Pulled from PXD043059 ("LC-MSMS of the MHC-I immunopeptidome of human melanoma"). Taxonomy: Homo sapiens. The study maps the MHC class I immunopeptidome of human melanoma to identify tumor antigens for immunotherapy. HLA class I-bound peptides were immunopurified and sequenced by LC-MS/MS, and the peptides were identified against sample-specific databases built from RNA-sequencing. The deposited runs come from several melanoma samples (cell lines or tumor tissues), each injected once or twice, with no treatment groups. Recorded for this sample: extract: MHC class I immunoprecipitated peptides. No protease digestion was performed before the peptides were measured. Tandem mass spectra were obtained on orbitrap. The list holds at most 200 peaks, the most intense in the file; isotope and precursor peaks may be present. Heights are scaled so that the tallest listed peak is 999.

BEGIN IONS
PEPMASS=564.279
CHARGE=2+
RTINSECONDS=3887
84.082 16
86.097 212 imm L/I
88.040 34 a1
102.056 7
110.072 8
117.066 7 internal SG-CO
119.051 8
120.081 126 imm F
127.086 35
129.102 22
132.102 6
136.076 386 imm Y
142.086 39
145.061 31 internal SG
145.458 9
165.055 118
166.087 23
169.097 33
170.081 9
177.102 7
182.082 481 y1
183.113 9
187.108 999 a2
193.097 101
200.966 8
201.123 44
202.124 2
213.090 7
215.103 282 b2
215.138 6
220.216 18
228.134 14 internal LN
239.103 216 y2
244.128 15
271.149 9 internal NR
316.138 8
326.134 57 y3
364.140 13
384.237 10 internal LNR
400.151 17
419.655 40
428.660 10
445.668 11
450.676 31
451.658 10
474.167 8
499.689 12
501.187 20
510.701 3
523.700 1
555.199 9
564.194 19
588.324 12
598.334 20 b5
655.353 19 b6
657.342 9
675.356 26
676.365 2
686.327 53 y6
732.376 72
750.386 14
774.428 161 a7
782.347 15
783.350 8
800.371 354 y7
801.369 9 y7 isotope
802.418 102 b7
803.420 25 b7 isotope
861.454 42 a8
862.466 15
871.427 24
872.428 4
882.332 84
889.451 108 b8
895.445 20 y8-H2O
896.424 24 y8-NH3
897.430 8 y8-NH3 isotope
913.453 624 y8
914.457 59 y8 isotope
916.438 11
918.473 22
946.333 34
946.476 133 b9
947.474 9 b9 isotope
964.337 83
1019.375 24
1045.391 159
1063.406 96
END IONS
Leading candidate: DVLNRGFSGY
P(correct): 0.99
Modified residues: none; Elemental formula: C50H74N14O16; Calculated monoisotopic mass: 1126.5407 Da; Cleavages seen: 8 of 9; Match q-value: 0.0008; Protein: Isoamyl acetate-hydrolyzing esterase 1 homolog (IAH1, Q2TAA2); Protein positions: 48-57; Organism: Homo sapiens; Observed mass: 1126.543 Da